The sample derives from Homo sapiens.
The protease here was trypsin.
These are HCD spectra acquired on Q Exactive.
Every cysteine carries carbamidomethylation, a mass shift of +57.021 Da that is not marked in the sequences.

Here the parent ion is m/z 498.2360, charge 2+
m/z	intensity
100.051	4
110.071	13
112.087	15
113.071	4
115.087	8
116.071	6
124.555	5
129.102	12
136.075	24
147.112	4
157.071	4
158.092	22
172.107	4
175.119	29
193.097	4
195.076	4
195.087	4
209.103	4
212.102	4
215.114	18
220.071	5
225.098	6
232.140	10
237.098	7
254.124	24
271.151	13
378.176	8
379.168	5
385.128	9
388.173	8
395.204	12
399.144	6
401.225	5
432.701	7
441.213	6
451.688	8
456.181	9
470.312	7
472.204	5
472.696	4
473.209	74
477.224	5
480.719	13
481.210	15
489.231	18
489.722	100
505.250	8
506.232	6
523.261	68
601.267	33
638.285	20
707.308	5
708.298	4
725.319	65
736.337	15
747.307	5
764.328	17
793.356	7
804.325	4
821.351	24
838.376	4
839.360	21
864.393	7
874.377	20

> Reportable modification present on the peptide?
No, nothing to report.

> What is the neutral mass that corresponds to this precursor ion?
994.457 Da, which is the difference m/z − 1.00728 multiplied by 2.

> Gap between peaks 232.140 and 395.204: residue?
Measured gap 163.064 versus residue mass 163.063: a match to tyrosine (Y).

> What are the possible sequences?
NRSDQYGR [99%]

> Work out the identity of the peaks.
489.72: p-NH3++ | 473.21: b4+ | 523.26: y4+ | 725.32: y6+ | 601.27: b5+ | 175.12: y1+ | 821.35: b7+ | 254.12: b2-NH3+ | 136.08: imm Y | 158.09: y1-NH3+ | 638.29: y5+ | 489.23: p-H2O++ | 215.11: y2-NH3+ | 764.33: b6+ | 112.09: imm R-NH3 | 736.34: a6+ | 271.15: b2+ | 395.20: y3+ | 232.14: y2+ | 456.18: b4-NH3+ | 505.25: y4-H2O+ | 378.18: y3-NH3+ | 793.36: a7+ | 864.39: y7-NH3+ | 432.70: y7-NH3++ | 506.23: y4-NH3+ | 441.21: y7++ | 707.31: y6-H2O+ | 747.31: b6-NH3+ | 804.33: b7-NH3+ | 708.30: y6-NH3+

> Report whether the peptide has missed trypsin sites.
1 missed: after R2.

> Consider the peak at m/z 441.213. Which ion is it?
Assignment for m/z 441.213: y7++, i.e. the last 7 residues (RSDQYGR), charge 2+.